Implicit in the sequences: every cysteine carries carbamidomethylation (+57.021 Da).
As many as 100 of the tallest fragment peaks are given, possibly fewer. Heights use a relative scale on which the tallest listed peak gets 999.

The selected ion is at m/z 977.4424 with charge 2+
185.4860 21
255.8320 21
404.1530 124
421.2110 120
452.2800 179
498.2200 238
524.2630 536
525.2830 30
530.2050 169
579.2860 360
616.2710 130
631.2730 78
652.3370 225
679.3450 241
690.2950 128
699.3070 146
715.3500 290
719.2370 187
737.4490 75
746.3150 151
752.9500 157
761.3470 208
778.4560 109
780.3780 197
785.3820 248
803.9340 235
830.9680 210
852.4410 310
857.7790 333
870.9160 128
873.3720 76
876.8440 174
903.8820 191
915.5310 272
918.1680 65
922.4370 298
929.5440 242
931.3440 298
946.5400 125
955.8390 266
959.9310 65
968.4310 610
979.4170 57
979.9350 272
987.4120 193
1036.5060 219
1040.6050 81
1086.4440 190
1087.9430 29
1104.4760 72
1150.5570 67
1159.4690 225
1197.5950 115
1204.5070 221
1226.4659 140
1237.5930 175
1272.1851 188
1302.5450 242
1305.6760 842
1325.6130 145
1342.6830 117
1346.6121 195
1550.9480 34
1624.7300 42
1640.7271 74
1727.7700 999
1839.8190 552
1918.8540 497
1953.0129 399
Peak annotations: 524.2630 is y4; 652.3370 is y5; 699.3070 is b7-H2O; 780.3780 is y6; 968.4310 is prec-H2O^2; 1036.5060 is y9; 1086.4440 is b11-NH3; 1150.5570 is y10; 1237.5930 is y11; 1302.5450 is b13; 1640.7271 is y15; 1727.7700 is y16
Candidate: [+42.0106]-AISDNSSSNNAAQQEFTK - 0.90
Calculated mass: 1952.8712 Da | Measured neutral mass: 1952.870 Da | Residues the ladder does not order: A1-I2, D4-S7, N10-A12, E15-K18

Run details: Species: Phytophthora nicotianae. Sample details: material: zoospore flagella membrane fraction; time: zoospore stage; medium: V8 liquid medium, then 2% water agar for 7 days, zoospores released in water; extract: membrane-enriched (Mem-PER), SDS-PAGE gel band in-gel tryptic digest. The proteins were cleaved with trypsin. MS/MS acquired on timsTOF Pro.